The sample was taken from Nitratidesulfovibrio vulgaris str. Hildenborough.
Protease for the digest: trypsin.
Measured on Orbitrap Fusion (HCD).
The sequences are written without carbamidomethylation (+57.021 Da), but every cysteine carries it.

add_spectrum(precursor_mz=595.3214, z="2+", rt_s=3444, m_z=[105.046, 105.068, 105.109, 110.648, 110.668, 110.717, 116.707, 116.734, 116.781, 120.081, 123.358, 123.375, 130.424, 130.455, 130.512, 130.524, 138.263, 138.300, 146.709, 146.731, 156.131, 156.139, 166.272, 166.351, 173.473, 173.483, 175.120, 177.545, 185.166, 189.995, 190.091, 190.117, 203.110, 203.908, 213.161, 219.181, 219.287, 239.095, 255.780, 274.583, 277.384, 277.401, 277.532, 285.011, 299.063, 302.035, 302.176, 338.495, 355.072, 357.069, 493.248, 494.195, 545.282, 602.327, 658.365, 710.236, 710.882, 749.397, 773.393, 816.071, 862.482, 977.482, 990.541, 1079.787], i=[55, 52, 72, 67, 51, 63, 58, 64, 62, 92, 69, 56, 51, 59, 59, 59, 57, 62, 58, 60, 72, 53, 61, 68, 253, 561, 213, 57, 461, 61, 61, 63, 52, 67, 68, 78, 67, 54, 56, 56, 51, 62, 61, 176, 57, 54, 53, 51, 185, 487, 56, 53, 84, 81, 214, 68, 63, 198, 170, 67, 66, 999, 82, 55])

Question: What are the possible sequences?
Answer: VIGFDIQQNR
How sure: secure

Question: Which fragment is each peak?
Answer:
120.081 imm. F
175.120 y1+
185.166 a2+
213.161 b2+
545.282 y4+
658.365 y5+
773.393 y6+
977.482 y8+
Likely co-fragmented peptide: TPQLFVNVDR, charge 2, m/z 594.82; its peaks: y5+ 602.327, y6+ 749.397, y7+ 862.482, y8+ 990.541